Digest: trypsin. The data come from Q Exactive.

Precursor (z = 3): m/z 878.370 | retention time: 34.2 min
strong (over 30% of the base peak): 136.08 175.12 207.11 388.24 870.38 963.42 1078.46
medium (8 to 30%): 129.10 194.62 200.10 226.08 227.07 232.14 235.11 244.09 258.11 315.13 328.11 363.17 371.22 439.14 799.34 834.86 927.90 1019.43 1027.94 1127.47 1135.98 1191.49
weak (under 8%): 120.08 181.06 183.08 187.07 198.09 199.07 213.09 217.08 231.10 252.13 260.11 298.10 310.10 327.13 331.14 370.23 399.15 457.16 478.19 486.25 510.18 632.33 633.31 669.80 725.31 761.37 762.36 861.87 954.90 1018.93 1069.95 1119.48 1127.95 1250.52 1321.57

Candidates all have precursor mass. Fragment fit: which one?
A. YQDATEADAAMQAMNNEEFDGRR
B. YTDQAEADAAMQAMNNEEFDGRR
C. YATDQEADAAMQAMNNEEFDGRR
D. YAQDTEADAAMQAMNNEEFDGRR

YAQDTEADAAMQAMNNEEFDGRR, choice D. Totals of matched b and y ions: 13 for A, 12 for B, 12 for C and 15 for D.

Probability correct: 99%
Labelled peaks: 120.08 imm(F), 136.08 imm(Y), 175.12 y1, 187.07 int. AD, 194.62 y3²⁺, 199.07 int. DT-H2O, 200.10 int. AQ, 207.11 a2, 213.09 int. TE-H2O, 217.08 int. DT, 231.10 int. TE, 235.11 b2, 244.09 int. QD, 258.11 int. ADA, 260.11 int. MQ, 315.13 int. AQD, 331.14 int. AMQ, 363.17 b3, 370.23 y3-H2O, 371.22 y3-NH3, 388.24 y3, 478.19 b4, 632.33 y5-H2O, 633.31 y5-NH3, 669.80 y11²⁺, 725.31 y12-NH3²⁺, 761.37 y6-H2O, 799.34 y13²⁺, 834.86 y14²⁺, 861.87 y15-NH3²⁺, 870.38 y15²⁺, 927.90 y16²⁺, 954.90 y17-NH3²⁺, 963.42 y17²⁺, 1018.93 y18-H2O²⁺, 1019.43 y18-NH3²⁺, 1027.94 y18²⁺, 1069.95 y19-NH3²⁺, 1078.46 y19²⁺, 1119.48 y9-NH3, 1127.47 y20-NH3²⁺, 1135.98 y20²⁺, 1191.49 y21-NH3²⁺, 1250.52 y10-NH3, 1321.57 y11-NH3